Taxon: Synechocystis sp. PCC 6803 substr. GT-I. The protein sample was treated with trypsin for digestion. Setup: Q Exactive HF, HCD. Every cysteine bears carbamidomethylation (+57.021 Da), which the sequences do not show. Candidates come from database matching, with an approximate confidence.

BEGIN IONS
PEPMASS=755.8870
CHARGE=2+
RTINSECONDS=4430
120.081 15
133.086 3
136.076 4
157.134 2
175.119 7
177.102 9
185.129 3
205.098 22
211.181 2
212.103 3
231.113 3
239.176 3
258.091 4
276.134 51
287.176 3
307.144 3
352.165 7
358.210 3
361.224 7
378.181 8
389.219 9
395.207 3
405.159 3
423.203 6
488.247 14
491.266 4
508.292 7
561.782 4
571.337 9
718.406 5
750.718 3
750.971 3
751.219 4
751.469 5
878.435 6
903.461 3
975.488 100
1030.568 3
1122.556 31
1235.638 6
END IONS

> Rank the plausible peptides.
GFALFPCFPWLR (confident, 99%)

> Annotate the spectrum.
175.119 y1, 571.337 y4, 718.406 y5, 878.435 y6, 975.488 y7, 488.247 y7^2, 1122.556 y8, 561.782 y8^2, 1235.638 y9, 205.098 b2, 276.134 b3, 389.219 b4, 177.102 a2, 361.224 a4, 157.134 int(AL-28), 185.129 int(AL), 258.091 int(PC), 358.210 int(LFP), 405.159 int(FPC), 120.081 imm. F

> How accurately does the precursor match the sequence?
m/z calculated: 755.8868. Resulting error: +0.2 ppm.